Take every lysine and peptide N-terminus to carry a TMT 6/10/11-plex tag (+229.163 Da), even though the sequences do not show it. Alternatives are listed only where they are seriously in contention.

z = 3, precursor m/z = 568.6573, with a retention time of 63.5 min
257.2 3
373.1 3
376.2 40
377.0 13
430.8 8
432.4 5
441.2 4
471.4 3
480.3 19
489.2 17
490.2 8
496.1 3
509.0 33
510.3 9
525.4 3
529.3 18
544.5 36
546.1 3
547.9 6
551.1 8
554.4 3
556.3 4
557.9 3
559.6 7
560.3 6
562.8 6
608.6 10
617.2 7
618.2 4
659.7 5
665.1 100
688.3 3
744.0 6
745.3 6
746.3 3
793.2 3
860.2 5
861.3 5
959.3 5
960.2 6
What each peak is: 376.2 is y1, 489.2 is y2, 617.2 is y3, 688.3 is y4, 745.3 is y5, 373.1 is y5^2, 860.2 is b6, 959.3 is b7, 480.3 is b7^2, 509.0 is b8^2, 544.5 is b9^2, 608.6 is b10^2, 665.1 is b11^2, 377.0 is y1 iso1, 618.2 is y3 iso1, 746.3 is y5 iso1
Candidate peptides: {"EDSVEAVGAQLK": 0.99}
Mods: only the fixed ones
Formula: C68[13C]8H128N16[15N]2O25
Theoretical neutral mass: 1702.9507 Da
Matched intensity: 69%
Bonds covered: 6 of 11
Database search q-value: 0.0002
Protein match: Phosphatidylinositol 3-kinase regulatory subunit beta (PIK3R2, O00459)
Organism: Homo sapiens
Observed mass: 1702.950 Da
Stretches of unproven order: E1-A6

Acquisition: The sample was obtained from Homo sapiens. Cell lysis, anti-V5 immunoprecipitation on Protein G beads, on-bead trypsin/LysC digestion, TMT11-plex labelling, high-pH reversed-phase fractionation into 4 fractions; EASY-nLC 1200 with Orbitrap Fusion Lumos, MS3 SPS. The sample: strain: WM3918; material: melanoma cells; genotype: CRKL overexpression; extract: anti-V5 immunoprecipitation; multiplexed groups: V5-tagged CRKL bait (6 replicates) and untagged CRKL control (5 replicates). Digestion was done with trypsin. Data were collected with CID fragmentation on Orbitrap Fusion Lumos. Fragment masses are of low resolution, good to about 0.5 m/z.